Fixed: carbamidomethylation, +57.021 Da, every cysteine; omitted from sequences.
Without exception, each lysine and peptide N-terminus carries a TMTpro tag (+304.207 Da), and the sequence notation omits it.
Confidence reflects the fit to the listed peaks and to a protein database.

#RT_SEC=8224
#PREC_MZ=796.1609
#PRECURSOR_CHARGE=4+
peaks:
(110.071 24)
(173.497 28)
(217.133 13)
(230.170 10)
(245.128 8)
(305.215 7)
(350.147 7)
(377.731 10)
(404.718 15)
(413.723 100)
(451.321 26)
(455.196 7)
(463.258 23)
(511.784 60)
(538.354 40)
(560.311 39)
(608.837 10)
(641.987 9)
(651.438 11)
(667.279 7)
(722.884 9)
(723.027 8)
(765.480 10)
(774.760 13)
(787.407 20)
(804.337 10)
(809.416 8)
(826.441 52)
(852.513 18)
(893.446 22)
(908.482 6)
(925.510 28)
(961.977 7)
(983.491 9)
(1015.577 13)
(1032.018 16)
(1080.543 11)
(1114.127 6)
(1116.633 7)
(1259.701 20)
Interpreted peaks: 451.321 (y1), 538.354 (y2), 651.438 (y3), 765.480 (y4), 852.513 (y5), 1015.577 (y6), 1259.701 (y8), 983.491 (y14²⁺), 1032.018 (y15²⁺), 1080.543 (y16²⁺), 826.441 (b4), 413.723 (b4²⁺), 925.510 (b5), 463.258 (b5²⁺), 511.784 (b6²⁺), 560.311 (b7²⁺), 608.837 (b8²⁺), 722.884 (b10²⁺), 787.407 (b11²⁺), 893.446 (b13²⁺), 961.977 (b14²⁺), 723.027 (b16³⁺), 809.416 (b4-NH3), 404.718 (b4-H2O²⁺), 908.482 (b5-NH3), 217.133 (internal PF-CO), 245.128 (internal PF), 350.147 (internal PDH), 455.196 (internal PPME), 667.279 (internal PPMEPD), 110.071 (immonium H), 305.215 (whole tag)
Candidate: RSYDVPPPPMEPDHPFYSNISK (99%)
Modified residues: only the fixed ones | Chemical formula: C133[13C]14H219N31[15N]4O41S | Error: -1.7 ppm | Matched intensity: 88% | From protein: Phosphoglycerate mutase 1 (Pgam1, Q9DBJ1) | Position in protein: 117-138 | Taxon: Mus musculus

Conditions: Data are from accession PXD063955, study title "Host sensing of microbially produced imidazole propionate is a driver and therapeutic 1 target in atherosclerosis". Derived from Mus musculus. Protease used: trypsin. How were the spectra acquired? On Orbitrap Fusion, using HCD.